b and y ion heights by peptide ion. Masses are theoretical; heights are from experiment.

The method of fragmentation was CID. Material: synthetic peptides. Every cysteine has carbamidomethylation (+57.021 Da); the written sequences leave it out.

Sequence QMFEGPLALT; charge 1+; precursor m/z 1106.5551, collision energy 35
407.175 (1) b3
417.271 (1) y4
514.324 (8) y5
536.217 (2) b4
571.345 (14) y6
593.239 (2) b5
690.292 (1) b6
700.388 (9) y7
803.376 (9) b7
847.456 (13) y8
874.413 (47) b8
978.496 (1) y9
987.497 (100) b9

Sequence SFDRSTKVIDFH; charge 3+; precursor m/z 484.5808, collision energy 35
152.076 (1) y2++
156.077 (8) y1
235.108 (3) b2
253.622 (1) b4++
266.132 (1) y4++
297.138 (1) b5++
303.145 (40) y2
315.666 (2) y5++
347.661 (1) b6++
350.135 (3) b3
379.713 (1) y6++
411.709 (3) b7++
418.172 (6) y3
430.237 (1) y7++
461.243 (23) b8++
506.236 (2) b4
517.785 (3) b9++
531.256 (14) y4
551.804 (8) y9++
575.299 (100) b10++
593.268 (2) b5
630.325 (11) y5
648.833 (8) b11++
682.852 (1) y11++
694.315 (9) b6
758.420 (1) y6
822.410 (7) b7
859.467 (1) y7
921.479 (1) b8
946.499 (1) y8
1034.563 (1) b9
1149.590 (1) b10

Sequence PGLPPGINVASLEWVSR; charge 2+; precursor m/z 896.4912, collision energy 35
262.151 (1) y2
268.166 (1) b3
361.219 (1) y3
365.218 (1) b4
462.271 (1) b5
474.251 (1) y8++
519.293 (1) b6
523.785 (1) y9++
547.299 (2) y4
580.807 (1) y10++
632.377 (2) b7
637.349 (1) y11++
665.859 (1) y12++
676.341 (1) y5
714.386 (1) y13++
746.420 (1) b8
762.912 (100) y14++
789.425 (1) y6
819.454 (3) y15++
845.488 (1) b9
876.457 (2) y7
916.525 (1) b10
947.495 (4) y8
1003.557 (1) b11
1046.563 (2) y9
1116.641 (1) b12
1160.606 (5) y10
1245.684 (1) b13
1273.690 (1) y11
1330.711 (1) y12
1427.764 (6) y13
1431.763 (1) b14
1524.817 (3) y14
1530.832 (1) b15
1617.864 (1) b16
1637.901 (1) y15

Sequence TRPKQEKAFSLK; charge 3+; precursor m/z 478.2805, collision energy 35
147.113 (10) y1
174.118 (1) y3++
178.108 (1) b3++
242.156 (5) b4++
258.156 (26) b2
260.197 (4) y2
283.171 (1) y5++
306.185 (9) b5++
347.218 (13) y6++
347.229 (13) y3
355.209 (1) b3
370.706 (6) b6++
434.754 (29) b7++
470.272 (13) b8++
483.304 (21) b4
494.297 (12) y4
539.816 (2) y9++
543.806 (19) b9++
565.334 (40) y5
587.322 (22) b10++
588.343 (24) y10++
611.362 (13) b5
643.864 (100) b11++
666.393 (1) y11++
693.429 (15) y6
740.405 (12) b6
822.472 (9) y7
868.500 (3) b7
939.537 (2) b8
950.531 (2) y8
1078.625 (1) y9
1086.605 (1) b9
1173.637 (1) b10
1175.678 (1) y10

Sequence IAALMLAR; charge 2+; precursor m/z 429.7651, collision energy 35
175.119 (3) y1
185.128 (37) b2
246.156 (10) y2
256.166 (19) b3
337.705 (4) y6++
359.240 (20) y3
369.250 (20) b4
373.223 (1) y7++
490.281 (50) y4
500.290 (12) b5
603.365 (24) y5
613.374 (8) b6
674.402 (100) y6
684.411 (3) b7
745.439 (13) y7

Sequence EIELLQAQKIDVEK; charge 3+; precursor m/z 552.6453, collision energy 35
188.116 (1) y3++
243.134 (3) b2
276.155 (1) y2
302.171 (1) y5++
366.219 (5) y6++
372.177 (1) b3
375.224 (1) y3
430.248 (3) y7++
465.766 (24) y8++
485.261 (1) b4
490.251 (5) y4
527.301 (1) b9++
529.796 (100) y9++
583.843 (1) b10++
586.338 (55) y10++
598.345 (1) b5
603.335 (5) y5
641.356 (1) b11++
642.880 (28) y11++
707.401 (23) y12++
726.403 (1) b6
731.430 (1) y6
755.412 (1) b13++
763.943 (1) y13++
797.440 (1) b7
859.488 (1) y7
925.499 (1) b8
930.525 (1) y8
1171.668 (1) y10